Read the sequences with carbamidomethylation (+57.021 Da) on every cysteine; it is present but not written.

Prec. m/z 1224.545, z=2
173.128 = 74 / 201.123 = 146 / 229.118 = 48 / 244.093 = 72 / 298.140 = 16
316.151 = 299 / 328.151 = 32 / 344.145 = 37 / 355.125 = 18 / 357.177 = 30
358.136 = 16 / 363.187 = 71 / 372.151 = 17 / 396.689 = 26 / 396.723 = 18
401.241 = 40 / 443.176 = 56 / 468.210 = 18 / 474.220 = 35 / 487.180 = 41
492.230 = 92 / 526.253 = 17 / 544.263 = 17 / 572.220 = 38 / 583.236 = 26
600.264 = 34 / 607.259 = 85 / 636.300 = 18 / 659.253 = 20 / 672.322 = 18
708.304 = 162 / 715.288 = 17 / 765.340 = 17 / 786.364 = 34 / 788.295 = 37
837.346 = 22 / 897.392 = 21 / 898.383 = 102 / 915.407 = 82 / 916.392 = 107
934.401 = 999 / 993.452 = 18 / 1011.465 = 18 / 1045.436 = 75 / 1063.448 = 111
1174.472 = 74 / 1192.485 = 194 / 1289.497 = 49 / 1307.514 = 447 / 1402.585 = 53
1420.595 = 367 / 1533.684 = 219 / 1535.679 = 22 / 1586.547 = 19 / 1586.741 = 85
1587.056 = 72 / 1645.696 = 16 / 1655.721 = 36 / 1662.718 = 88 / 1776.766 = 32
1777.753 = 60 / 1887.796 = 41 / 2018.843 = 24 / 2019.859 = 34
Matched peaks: 173.128 = a2, 201.123 = b2, 229.118 = internal LD, 244.093 = internal DQ, 298.140 = b3-18, 316.151 = b3, 328.151 = internal PET, 344.145 = internal DID, 357.177 = internal IDQ, 358.136 = internal DQN, 363.187 = y3, 372.151 = internal QNE, 443.176 = internal PETD, 474.220 = y4-18, 487.180 = internal DQNE, 492.230 = y4, 526.253 = b5-18, 544.263 = b5, 572.220 = internal PETDE, 607.259 = y5, 659.253 = internal PETDES, 672.322 = b6, 708.304 = y6, 786.364 = b7, 837.346 = y7, 897.392 = b8-18, 898.383 = b8-17, 915.407 = b8, 916.392 = y8-18, 934.401 = y8, 1011.465 = b9-17, 1045.436 = y9-18, 1063.448 = y9, 1174.472 = y10-18, 1192.485 = y10, 1289.497 = y11-18, 1307.514 = y11, 1402.585 = y12-18, 1420.595 = y12, 1533.684 = y13, 1645.696 = y14-17, 1662.718 = y14, 1776.766 = y15, 1887.796 = y16-17, 2019.859 = y17
Peptide: SLDIDQNELLDEEPETDESEK
Chance of being right: 99%
PTMs: none
Molecular formula: C100H158N24O47
Theoretical neutral mass: 2447.0711 Da
Share of listed intensity explained: 88%

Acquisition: organism=Schistosoma mansoni. The sample: material: esophageal fragment; time: adult, 45 days after mouse infection. Proteins were digested with trypsin.